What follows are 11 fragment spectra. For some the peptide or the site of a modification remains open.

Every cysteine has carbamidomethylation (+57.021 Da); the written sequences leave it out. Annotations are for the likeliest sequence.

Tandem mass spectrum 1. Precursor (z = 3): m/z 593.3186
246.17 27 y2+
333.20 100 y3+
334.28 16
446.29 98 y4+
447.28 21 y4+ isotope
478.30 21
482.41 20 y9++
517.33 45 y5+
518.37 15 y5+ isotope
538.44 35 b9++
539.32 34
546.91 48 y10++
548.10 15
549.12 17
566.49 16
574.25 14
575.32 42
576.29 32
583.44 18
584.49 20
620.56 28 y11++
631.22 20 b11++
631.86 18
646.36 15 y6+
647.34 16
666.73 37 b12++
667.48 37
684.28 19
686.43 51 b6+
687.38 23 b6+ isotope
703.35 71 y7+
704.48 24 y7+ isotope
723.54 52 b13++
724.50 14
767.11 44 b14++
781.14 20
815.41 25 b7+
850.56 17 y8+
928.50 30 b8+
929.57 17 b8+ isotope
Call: LTNPLFEIFGEAISAR (uncertain, 50%); else LTNPLFELFGEAISAR (uncertain, 50%)
Leucine and isoleucine cannot be told apart here.

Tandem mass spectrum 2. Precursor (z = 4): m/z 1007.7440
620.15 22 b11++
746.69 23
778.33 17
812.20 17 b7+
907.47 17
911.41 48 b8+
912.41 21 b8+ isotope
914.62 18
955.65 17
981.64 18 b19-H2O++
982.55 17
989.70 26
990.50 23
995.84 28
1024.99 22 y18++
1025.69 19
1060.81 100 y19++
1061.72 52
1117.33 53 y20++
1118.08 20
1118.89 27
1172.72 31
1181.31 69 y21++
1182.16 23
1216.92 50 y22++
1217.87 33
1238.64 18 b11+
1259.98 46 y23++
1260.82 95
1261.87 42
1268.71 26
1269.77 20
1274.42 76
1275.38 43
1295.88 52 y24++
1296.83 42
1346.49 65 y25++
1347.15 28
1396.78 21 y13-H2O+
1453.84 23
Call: AHPYDDLVVLDVTASAQLADQYLDFASHGFHVISANK (probable, 90%)
PTMs: none
Explained intensity: 44%

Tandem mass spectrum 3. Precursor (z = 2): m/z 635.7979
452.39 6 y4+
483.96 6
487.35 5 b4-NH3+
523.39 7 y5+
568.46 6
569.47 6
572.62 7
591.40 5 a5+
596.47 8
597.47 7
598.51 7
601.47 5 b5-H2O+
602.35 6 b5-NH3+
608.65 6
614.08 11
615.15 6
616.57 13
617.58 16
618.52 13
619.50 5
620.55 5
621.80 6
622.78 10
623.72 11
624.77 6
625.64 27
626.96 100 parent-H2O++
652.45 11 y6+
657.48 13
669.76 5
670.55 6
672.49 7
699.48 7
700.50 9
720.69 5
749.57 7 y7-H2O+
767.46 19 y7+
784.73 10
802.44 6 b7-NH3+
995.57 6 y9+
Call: QFDLDEAFSAK (secure, 99%)
PTMs: none
Explained intensity: 43%

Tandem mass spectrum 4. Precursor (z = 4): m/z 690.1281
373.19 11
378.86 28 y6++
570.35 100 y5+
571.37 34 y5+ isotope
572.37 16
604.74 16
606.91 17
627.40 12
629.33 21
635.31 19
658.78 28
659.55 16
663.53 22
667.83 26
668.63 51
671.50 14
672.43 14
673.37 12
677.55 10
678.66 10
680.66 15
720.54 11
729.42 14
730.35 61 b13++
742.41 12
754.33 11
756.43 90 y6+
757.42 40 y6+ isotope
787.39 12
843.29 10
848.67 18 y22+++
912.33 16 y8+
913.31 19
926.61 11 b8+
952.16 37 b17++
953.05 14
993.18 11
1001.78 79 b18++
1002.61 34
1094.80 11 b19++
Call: LTMLLLQLPHIGQVQCGVWPAQVR (probable, 90%)
PTMs: only the fixed ones
Explained intensity: 52%

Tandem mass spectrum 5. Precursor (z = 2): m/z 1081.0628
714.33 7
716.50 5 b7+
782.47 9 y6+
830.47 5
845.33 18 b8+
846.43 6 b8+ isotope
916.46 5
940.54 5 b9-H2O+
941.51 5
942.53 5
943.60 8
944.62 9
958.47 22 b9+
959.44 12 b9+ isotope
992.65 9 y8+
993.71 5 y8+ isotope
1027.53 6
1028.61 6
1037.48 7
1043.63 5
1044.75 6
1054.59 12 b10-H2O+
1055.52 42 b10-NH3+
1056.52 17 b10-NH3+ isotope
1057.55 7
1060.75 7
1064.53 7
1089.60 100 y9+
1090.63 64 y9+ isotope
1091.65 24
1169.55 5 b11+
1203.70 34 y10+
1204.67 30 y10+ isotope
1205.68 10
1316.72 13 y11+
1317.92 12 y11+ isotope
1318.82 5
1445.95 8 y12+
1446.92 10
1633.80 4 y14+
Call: LGVEEGMELNPPIFDLFLK (probable, 90%)
PTMs: none
Explained intensity: 75%

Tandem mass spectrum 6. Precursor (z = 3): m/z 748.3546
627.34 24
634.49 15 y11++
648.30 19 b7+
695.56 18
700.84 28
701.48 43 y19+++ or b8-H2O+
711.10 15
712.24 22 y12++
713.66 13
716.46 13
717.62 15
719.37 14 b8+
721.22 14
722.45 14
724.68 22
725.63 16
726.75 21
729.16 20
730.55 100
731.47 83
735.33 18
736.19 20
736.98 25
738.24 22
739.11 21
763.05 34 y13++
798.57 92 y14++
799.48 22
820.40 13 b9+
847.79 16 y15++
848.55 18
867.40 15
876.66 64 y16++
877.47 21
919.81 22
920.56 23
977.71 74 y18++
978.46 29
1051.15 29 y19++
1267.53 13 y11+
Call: AAM[Oxidation]DSGVATRPIADFDAYIDK (secure, 99%)
PTMs: oxidation on M3
Explained intensity: 40%

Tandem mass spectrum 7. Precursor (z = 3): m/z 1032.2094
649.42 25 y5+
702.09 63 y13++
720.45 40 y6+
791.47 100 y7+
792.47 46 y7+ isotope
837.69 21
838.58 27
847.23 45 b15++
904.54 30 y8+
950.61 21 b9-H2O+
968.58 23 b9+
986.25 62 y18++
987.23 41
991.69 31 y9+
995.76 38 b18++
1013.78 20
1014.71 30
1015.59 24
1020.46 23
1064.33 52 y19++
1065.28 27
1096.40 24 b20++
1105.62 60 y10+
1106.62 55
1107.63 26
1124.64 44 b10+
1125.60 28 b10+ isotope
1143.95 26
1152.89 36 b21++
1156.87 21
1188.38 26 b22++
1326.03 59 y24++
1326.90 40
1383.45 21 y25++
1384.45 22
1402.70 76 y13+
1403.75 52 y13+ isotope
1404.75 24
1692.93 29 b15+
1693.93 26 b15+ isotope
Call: ESIDPIEAIRPAWLTPTVNSIAADLM[Oxidation]VR (probable, 90%)
PTMs: oxidation on M26
Explained intensity: 71%

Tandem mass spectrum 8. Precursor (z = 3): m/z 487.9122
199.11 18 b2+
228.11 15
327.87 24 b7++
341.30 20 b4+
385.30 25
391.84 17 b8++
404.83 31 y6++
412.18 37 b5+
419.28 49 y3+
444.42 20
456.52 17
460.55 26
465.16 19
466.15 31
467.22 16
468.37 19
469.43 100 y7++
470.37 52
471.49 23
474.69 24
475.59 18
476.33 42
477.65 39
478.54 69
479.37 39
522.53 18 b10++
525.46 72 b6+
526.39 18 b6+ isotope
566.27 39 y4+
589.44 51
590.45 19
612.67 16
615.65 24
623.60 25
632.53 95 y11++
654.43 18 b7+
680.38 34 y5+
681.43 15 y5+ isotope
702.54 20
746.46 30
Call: VVAAAIEQNFDER (secure, 99%)
PTMs: none
Explained intensity: 47%

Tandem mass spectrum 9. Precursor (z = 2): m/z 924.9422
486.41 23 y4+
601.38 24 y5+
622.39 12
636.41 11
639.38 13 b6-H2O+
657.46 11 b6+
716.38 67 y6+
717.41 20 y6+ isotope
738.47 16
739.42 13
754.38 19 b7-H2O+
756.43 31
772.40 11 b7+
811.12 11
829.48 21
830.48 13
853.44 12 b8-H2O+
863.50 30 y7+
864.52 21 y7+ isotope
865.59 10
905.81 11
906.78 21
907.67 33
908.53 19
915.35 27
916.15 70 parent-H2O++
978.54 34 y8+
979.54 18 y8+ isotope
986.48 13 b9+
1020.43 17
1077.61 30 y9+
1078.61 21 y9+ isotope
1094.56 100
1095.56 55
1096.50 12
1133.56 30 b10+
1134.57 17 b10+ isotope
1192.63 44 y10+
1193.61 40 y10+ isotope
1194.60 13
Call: EKDGNIDVDFDDVVIR (secure, 99%)
PTMs: none
Explained intensity: 56%

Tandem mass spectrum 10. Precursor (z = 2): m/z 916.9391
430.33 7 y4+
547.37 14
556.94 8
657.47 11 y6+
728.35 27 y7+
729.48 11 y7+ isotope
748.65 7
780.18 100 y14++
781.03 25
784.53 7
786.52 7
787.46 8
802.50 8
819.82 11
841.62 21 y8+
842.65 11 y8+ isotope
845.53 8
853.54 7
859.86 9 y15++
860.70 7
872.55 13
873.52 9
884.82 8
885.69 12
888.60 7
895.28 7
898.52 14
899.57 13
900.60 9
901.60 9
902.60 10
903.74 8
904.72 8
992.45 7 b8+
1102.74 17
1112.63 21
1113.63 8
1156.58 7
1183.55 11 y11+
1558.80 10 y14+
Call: NCPMM[Oxidation]DQVIANIAALR (uncertain, 55%); else NCPM[Oxidation]MDQVIANIAALR (outside chance, 35%)
The site of the modification is ambiguous.

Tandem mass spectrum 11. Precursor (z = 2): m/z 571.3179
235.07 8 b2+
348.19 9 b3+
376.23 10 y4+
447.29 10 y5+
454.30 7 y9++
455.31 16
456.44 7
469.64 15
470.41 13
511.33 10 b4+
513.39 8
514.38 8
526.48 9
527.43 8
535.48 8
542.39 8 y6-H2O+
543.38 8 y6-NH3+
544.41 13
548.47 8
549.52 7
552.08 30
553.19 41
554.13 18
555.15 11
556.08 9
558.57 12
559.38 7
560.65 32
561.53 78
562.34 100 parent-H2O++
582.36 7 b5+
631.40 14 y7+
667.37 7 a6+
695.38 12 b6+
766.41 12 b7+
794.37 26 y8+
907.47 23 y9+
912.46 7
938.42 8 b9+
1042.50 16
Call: AYLYALATAGK (probable, 90%)
PTMs: none
Explained intensity: 42%

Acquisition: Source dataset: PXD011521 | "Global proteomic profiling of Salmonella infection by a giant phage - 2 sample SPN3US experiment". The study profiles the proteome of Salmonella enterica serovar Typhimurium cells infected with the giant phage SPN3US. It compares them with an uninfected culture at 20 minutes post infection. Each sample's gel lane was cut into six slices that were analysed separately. Digestion was done with trypsin. Measurements were performed with LTQ Orbitrap Velos as the instrument. Expect fragment mass errors of up to 0.5 m/z.